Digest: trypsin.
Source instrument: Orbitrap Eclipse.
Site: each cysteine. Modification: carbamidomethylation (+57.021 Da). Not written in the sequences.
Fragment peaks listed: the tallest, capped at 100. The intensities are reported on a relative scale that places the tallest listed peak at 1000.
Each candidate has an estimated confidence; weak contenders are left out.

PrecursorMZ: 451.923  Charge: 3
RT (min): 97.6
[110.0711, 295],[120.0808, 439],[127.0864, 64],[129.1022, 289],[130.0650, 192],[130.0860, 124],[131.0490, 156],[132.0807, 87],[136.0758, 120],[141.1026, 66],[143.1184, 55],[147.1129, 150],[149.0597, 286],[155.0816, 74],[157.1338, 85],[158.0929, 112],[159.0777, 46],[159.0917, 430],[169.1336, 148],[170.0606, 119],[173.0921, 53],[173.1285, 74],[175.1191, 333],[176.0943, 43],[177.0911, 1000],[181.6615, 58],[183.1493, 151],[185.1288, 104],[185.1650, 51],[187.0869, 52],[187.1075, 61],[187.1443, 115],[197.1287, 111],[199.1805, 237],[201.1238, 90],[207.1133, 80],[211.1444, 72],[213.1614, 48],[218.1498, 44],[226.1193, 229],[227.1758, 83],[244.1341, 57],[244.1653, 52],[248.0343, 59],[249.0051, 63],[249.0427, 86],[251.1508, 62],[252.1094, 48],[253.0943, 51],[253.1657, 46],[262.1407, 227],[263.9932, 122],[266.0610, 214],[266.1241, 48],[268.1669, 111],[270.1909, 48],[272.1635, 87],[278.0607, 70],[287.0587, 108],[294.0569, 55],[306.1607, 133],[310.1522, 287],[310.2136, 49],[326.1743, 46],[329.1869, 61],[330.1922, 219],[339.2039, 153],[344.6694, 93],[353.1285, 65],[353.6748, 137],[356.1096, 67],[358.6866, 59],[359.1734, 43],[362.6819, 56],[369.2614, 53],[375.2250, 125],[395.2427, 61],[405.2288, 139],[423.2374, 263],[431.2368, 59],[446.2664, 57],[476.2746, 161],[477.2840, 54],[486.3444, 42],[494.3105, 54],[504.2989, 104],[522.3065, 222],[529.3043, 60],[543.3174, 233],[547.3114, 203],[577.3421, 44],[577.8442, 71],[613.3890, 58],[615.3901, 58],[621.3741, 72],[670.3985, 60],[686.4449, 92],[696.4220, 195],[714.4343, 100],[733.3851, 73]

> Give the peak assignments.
{"147.11": "y1", "262.14": "y2", "375.23": "y3", "476.27": "y4", "547.31": "y5", "733.39": "y6", "173.09": "b2", "310.15": "b3", "423.24": "b4", "522.31": "b5", "621.37": "b6", "129.10": "y1-H2O", "130.09": "y1-NH3", "529.30": "y5-H2O", "358.69": "y6-NH3++", "155.08": "b2-H2O", "405.23": "b4-H2O", "504.30": "b5-H2O", "395.24": "a4", "494.31": "a5", "359.17": "WAT internal", "110.07": "imm. H", "159.09": "imm. W"}

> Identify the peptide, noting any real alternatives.
ATHIVVWATLDK (confident, 99%)